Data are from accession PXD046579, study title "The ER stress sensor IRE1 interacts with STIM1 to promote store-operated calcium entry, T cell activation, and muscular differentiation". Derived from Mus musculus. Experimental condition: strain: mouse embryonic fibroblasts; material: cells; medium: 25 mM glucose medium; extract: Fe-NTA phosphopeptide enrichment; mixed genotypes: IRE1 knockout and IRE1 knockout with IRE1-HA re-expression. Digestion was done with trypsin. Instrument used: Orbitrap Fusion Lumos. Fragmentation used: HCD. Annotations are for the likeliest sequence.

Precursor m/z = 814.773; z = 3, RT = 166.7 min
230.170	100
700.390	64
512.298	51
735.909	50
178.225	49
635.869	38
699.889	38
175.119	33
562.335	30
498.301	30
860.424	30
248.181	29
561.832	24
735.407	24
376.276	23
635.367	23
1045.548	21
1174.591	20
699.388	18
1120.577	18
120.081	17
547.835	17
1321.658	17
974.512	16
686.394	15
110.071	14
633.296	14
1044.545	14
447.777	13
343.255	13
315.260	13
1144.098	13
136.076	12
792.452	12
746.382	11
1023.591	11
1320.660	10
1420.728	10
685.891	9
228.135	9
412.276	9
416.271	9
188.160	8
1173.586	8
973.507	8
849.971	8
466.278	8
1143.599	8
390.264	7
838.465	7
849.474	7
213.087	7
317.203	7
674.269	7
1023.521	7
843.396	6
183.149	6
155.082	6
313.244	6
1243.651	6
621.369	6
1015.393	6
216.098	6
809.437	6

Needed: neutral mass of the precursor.
2441.297 Da, i.e. (m/z − 1.00728) × 3.

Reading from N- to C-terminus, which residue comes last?
R, arginine.

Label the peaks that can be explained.
  175.119 y1 +R
  633.296 y5
  746.382 y6 +I
  860.424 y7 +N
  973.507 y8 +I
  1044.545 y9 +A
  1173.586 y10 +E
  1320.660 y11 +F
  447.777 b4^2+
  1023.591 b5 +E
  512.298 b5^2+
  561.832 b6^2+ +V
  635.367 b7^2+ +F
  699.889 b8^2+ +E
  735.407 b9^2+ +A
  843.396 y7-NH3
  120.081 immonium F
  136.076 immonium Y
  230.170 cleaved tag
  562.335 b6^2+ isotope
  700.390 b8^2+ isotope

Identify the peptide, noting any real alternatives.
[TMT6plex]-GK[TMT6plex]YSEVFEAINITNNER
Conf.: 99%